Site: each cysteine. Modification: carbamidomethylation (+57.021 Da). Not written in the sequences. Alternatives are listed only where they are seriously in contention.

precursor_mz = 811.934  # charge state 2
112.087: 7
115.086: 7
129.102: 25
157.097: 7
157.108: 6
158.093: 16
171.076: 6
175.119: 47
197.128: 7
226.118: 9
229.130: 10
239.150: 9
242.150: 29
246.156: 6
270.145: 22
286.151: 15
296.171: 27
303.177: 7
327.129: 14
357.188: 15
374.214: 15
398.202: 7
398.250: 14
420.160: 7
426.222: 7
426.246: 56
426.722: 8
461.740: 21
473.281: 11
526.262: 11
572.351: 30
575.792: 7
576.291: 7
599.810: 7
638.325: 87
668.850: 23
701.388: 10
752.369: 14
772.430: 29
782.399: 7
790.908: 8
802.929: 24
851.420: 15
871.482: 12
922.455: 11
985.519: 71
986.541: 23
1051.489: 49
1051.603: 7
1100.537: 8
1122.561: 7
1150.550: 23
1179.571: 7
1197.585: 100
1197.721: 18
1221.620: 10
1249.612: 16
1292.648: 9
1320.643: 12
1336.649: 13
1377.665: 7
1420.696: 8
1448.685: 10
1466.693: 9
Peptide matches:
* (ac)-AGVRPDNVAEVVAGAR (confident, 99%)
Modified residues: acetylation on the N-terminus | Formula: C68H115N23O23 | Theoretical neutral mass: 1621.8536 Da | Matched intensity: 53% | Bond coverage: 13 of 15 | From protein: Kelch repeat and BTB domain-containing protein 11 (KBTBD11, O94819) | Protein positions: 197-212 | Precursor neutral mass: 1621.853 Da
Marked peaks:
112.087: 7 imm(R-NH3)
115.086: 7 ?
129.102: 25 int GV-CO
157.097: 7 int GV
157.108: 6 y1-H2O
158.093: 16 y1-NH3
171.076: 6 b2
175.119: 47 y1
197.128: 7 ?
226.118: 9 ?
229.130: 10 y2-NH3
239.150: 9 ?
242.150: 29 a3
246.156: 6 y2
270.145: 22 b3
286.151: 15 y3-NH3
296.171: 27 ?
303.177: 7 y3
327.129: 14 int PDN
357.188: 15 y4-NH3
374.214: 15 y4
398.202: 7 ?
398.250: 14 a4
420.160: 7 ?
426.222: 7 b8^2
426.246: 56 b4
426.722: 8 b8^2 M+1
461.740: 21 b9^2
473.281: 11 y5
526.262: 11 b10^2
572.351: 30 y6
575.792: 7 b11^2
576.291: 7 b11^2 M+1
599.810: 7 ?
638.325: 87 b6
668.850: 23 y13-NH3^2
701.388: 10 y7
752.369: 14 b7
772.430: 29 y8
782.399: 7 ?
790.908: 8 ?
802.929: 24 precursor-H2O^2
851.420: 15 ?
871.482: 12 ?
922.455: 11 ?
985.519: 71 ?
986.541: 23 ?
1051.489: 49 ?
1051.603: 7 ?
1100.537: 8 ?
1122.561: 7 ?
1150.550: 23 ?
1179.571: 7 ?
1197.585: 100 ?
1197.721: 18 ?
1221.620: 10 ?
1249.612: 16 ?
1292.648: 9 ?
1320.643: 12 ?
1336.649: 13 ?
1377.665: 7 ?
1420.696: 8 ?
1448.685: 10 ?
1466.693: 9 ?

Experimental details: Sample source (organism): Homo sapiens. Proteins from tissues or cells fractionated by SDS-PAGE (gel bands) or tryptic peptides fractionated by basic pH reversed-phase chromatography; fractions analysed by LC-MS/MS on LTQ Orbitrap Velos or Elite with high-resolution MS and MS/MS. Recorded for this sample: clinical group: histologically normal; time: adult; material: ovary; extract: basic reversed-phase peptide fractionation; method: basic reversed-phase fractionation, LTQ Orbitrap Elite; fraction: 10. How were the ions fragmented? By HCD.